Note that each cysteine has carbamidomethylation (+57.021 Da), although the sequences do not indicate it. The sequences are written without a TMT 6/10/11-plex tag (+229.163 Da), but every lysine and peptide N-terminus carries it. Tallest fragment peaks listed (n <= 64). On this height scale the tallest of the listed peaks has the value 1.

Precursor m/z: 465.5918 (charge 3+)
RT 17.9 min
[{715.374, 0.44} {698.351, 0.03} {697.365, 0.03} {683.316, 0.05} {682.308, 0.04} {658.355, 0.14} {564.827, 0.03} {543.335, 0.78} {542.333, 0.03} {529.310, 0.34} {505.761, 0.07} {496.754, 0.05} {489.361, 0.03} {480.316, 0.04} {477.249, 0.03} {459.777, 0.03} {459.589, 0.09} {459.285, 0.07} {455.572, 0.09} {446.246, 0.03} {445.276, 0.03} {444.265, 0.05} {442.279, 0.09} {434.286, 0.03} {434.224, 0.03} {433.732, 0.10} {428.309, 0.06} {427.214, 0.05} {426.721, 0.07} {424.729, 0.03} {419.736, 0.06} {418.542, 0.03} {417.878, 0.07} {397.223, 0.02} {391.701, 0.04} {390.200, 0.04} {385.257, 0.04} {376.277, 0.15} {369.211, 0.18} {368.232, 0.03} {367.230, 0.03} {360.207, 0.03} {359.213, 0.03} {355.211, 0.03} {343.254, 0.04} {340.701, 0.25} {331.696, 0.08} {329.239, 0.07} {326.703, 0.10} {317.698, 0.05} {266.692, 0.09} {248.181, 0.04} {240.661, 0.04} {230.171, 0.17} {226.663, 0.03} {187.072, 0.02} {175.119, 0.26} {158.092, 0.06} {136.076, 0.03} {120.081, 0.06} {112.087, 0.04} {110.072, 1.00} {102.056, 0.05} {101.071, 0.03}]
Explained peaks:
102.056 Imm-E
110.072 Imm-H
112.087 Imm-R-NH3
158.092 y_1-NH3
175.119 y_1
187.072 int. GE
230.171 intact tag
329.239 b_1
331.696 b_4-H2O++
340.701 b_4++
360.207 b_5-H2O++
368.232 y_3-NH3
369.211 b_5++
385.257 y_3
424.729 b_6-H2O++
426.721 y_8++
428.309 b_2
433.732 b_6++
442.279 y_4
459.589 prec-H2O+++
477.249 b_7++
496.754 b_8-H2O++
505.761 b_8++
529.310 y_5
543.335 b_3
658.355 y_6
697.365 y_7-H2O
698.351 y_7-NH3
715.374 y_7
Candidate: VVDHGESGPLR, 0.99
Modified residues: only the fixed ones
Calculated mass: 1393.7517 Da
Error: +1.4 ppm
Share of listed intensity explained: 74%
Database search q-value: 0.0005
Peptide ends: one end was not made by the enzyme

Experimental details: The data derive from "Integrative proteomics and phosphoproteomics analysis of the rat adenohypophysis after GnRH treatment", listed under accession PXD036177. The sample analysed here came from Rattus norvegicus. Conditions of this sample: material: adenohypophysis; multiplexed conditions: negative control and GnRH (gonadorelin) treated. Proteins were cut into peptides with trypsin. Setup: Q Exactive HF, HCD.